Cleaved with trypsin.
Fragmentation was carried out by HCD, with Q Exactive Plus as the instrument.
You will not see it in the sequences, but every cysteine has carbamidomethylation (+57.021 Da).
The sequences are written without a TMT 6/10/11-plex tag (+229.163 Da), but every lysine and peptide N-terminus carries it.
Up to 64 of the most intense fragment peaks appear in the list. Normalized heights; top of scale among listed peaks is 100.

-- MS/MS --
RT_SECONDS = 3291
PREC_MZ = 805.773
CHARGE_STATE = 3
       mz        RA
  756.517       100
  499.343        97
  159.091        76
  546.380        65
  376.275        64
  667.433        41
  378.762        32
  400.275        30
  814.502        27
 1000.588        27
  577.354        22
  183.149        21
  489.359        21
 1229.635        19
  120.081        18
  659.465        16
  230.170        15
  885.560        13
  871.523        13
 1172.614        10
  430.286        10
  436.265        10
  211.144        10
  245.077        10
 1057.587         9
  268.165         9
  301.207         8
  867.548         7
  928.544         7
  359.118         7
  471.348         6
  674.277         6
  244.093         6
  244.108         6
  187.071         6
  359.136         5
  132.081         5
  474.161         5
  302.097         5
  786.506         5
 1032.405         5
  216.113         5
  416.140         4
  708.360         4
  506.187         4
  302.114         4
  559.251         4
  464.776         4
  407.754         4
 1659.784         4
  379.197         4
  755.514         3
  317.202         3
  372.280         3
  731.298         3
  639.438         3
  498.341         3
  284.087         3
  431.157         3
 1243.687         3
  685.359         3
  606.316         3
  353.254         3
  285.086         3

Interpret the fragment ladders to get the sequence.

The precursor at m/z 805.773 with charge 3+ has a neutral mass of 2414.297 Da.

Stepping through the y ions from the C-terminus, beginning from water plus a proton (19.018):
y1 376.275: +357.257 = K(+229.16)
y2 489.359: +113.084 = L/I
y3 546.380: +57.021 = G
y4 659.465: +113.085 = L/I
y5 756.517: +97.052 = P
y6 885.560: +129.043 = E
y7 1000.588: +115.028 = D
y9 1243.687: +243.099 = a gap, perhaps D + Q, or E + N, or G + W
End of the y ladder to MH+: 1171.62 = a stretch that the mass alone does not identify

Beginning at a proton (1.007), read the b ions from the N-terminus:
b1 301.207: +300.200 = A with the terminal +229.16
b2 400.275: +99.068 = V
b3 499.343: +99.068 = V
b5 667.433: +168.090 = a gap, perhaps A + P
b6 814.502: +147.069 = F
b7 871.523: +57.021 = G
b8 928.544: +57.021 = G
b9 1057.587: +129.043 = E
b10 1172.614: +115.027 = D
b11 1229.635: +57.021 = G
b(n) 1659.784: +430.149 = a stretch that the mass alone does not identify

From b 1229.635, y 1000.588 and the neutral mass: 186.09 = W

Sequence with mass gaps: AVV(168.090 Da)FGGEDGWDEPLGLK. Each L may be isoleucine.

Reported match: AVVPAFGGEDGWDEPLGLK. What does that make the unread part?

PA accounts for the 168.090 gap (calc. 168.090).
The peptide's calculated mass is 2414.289 Da.

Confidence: firm
Fragment ions: 120.081 Imm-F; 159.091 Imm-W; 183.149 internal PL-28; 187.071 internal GE; 211.144 internal PL; 216.113 internal GW-28; 230.170 cleaved tag; 244.093 internal GGE; 244.108 internal GW; 245.077 internal ED; 268.165 internal VPA; 284.087 internal GED-18; 301.207 b1; 302.097 internal GED; 302.114 internal WD; 359.118 internal GGED; 359.136 internal DGW; 372.280 a2; 376.275 y1; 378.762 y5^2; 400.275 b2; 431.157 internal WDE; 471.348 a3; 474.161 internal DGWD; 489.359 y2; 499.343 b3; 546.380 y3; 559.251 internal PAFGGE; 639.438 a5; 659.465 y4; 667.433 b5; 756.517 y5; 786.506 a6; 814.502 b6; 867.548 y6-18; 871.523 b7; 885.560 y6; 928.544 b8; 1000.588 y7; 1057.587 b9; 1172.614 b10; 1229.635 b11; 1243.687 y9; 1659.784 b14